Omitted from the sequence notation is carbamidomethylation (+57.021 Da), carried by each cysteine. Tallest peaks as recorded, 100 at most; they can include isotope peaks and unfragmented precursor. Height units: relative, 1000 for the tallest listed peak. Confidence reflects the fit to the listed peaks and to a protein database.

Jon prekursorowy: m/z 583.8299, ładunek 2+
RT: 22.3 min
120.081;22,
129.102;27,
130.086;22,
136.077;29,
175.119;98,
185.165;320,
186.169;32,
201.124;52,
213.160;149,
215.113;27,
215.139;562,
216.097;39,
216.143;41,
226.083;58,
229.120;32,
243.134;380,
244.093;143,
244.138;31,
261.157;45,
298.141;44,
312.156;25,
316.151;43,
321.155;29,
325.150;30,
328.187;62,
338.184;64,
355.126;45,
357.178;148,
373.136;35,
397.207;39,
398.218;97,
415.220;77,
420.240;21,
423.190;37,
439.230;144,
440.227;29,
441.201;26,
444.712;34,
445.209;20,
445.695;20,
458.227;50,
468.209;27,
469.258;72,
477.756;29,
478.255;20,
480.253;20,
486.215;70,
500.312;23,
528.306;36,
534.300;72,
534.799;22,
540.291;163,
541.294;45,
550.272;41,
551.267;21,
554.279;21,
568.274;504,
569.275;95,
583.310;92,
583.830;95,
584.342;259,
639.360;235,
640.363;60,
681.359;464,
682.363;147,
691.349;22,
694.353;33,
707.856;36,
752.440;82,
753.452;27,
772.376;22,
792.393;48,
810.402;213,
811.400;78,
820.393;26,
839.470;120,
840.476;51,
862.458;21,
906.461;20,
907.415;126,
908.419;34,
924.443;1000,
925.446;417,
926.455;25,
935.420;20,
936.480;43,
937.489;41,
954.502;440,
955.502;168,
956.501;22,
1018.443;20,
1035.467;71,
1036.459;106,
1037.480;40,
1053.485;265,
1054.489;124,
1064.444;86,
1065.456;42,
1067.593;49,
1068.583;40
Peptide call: VLDSLVAAHNK
Estimated confidence: confident
Not ruled out: n/a
Modified residues: none
Precursor error: -0.2 ppm
Explained intensity: 29%
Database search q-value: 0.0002
Measured neutral mass: 1165.645 Da
Fragment annotation:
ion	m/z
y9	954.502
a2	185.165
y6	639.360
y9 M+1	955.502
y5	540.291
b2	213.160
y8	839.470
y3	398.218
parent^2	583.830
y7	752.440
b4	415.220
y10^2	534.300
y4	469.258
b3	328.187
y6 M+1	640.363
y8 M+1	840.476
y10	1067.593
y2	261.157
y5 M+1	541.294
int. LDS-18	298.141
y9-18	936.480
int. LDS	316.151
y9-18 M+1	937.489
b4-18	397.207
b5	528.306
a2 M+1	186.169
y9^2	477.756
y1-18	129.102
a5	500.312
y9 M+2	956.501
y10^2 M+1	534.799
y1-17	130.086
y8^2	420.240
y9^2 M+1	478.255

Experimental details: Enzymatic digestion was performed using trypsin. Run on LTQ Orbitrap Elite, fragmented with HCD.